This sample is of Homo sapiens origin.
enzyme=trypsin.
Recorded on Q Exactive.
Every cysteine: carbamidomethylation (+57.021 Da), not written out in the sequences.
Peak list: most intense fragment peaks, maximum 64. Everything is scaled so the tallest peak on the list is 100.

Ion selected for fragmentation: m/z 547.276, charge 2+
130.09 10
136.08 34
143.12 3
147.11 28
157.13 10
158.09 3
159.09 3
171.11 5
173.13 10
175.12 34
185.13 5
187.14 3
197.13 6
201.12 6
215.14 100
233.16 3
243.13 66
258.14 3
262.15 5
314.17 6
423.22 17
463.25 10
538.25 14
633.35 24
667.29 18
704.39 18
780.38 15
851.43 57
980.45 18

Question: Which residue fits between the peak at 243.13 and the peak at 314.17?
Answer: Taking the difference yields 71.04, in agreement with alanine (A), residue mass 71.04.

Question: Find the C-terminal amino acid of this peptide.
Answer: Lysine [K].

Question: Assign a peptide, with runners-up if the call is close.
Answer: LEALEDFEK
Probability correct: 0.99

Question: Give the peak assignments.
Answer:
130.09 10 y1-NH3
136.08 34 ?
143.12 3 ?
147.11 28 y1
157.13 10 internal-AL-CO
158.09 3 ?
159.09 3 ?
171.11 5 ?
173.13 10 ?
175.12 34 ?
185.13 5 internal-AL
187.14 3 ?
197.13 6 ?
201.12 6 ?
215.14 100 a2
233.16 3 ?
243.13 66 b2
258.14 3 y2-H2O
262.15 5 ?
314.17 6 b3
423.22 17 y3
463.25 10 ?
538.25 14 y4
633.35 24 ?
667.29 18 y5
704.39 18 ?
780.38 15 y6
851.43 57 ?
980.45 18 y8